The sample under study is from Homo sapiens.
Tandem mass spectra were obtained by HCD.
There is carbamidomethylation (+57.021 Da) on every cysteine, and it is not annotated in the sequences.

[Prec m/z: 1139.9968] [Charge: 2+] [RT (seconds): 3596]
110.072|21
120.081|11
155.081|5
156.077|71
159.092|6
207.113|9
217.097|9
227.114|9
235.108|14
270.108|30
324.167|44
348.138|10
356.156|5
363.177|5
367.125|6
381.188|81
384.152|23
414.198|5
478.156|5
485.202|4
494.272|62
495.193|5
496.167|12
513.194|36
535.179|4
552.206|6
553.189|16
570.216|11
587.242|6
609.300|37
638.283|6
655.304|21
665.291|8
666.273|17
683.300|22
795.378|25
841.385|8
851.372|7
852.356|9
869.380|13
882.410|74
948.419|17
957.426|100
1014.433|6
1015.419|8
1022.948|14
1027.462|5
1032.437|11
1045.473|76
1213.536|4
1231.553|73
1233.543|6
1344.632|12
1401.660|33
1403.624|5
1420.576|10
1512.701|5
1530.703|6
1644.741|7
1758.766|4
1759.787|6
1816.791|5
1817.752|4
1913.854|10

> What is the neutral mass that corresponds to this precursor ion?
The m/z less the proton mass (1.00728), all multiplied by 2, is 2277.979 Da.

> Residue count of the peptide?
The peptide has 20 residues.

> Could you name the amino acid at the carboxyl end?
H, histidine.

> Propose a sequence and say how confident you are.
1. FSMPGDNEGLWYSWDLGPAH, near certain

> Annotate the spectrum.
957.43 = y17^2+ | 381.19 = y4 | 1045.47 = y9 | 882.41 = y8 | 1231.55 = y10 | 156.08 = y1 | 494.27 = y5 | 324.17 = y3 | 609.30 = y6 | 513.19 = PGDNE internal | 1401.66 = y12 | 270.11 = PGD internal | 795.38 = y7 | 384.15 = PGDN internal | 110.07 = imm(H) | 948.42 = y17-H2O^2+ | 1022.95 = y18^2+ | 235.11 = b2 | 1344.63 = y11 | 570.22 = PGDNEG internal | 120.08 = imm(F) | 348.14 = b3-H2O | 1913.85 = y17 | 217.10 = b2-H2O | 207.11 = a2 | 227.11 = y2 | 1644.74 = y14 | 159.09 = imm(W) | 1014.43 = y18-NH3^2+ | 552.21 = YSWD internal | 1530.70 = y13 | 1027.46 = y9-H2O | 1816.79 = y16 | 155.08 = PG internal | 414.20 = NEGL internal | 1512.70 = y13-H2O | 363.18 = y4-H2O | 1213.54 = y10-H2O

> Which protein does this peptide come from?
Acid phosphatase type 7 (ACP7, Q6ZNF0), residues 219 to 238.

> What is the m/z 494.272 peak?
The ion at m/z 494.272 is y5, corresponding to the last 5 residues (LGPAH), charge 1+.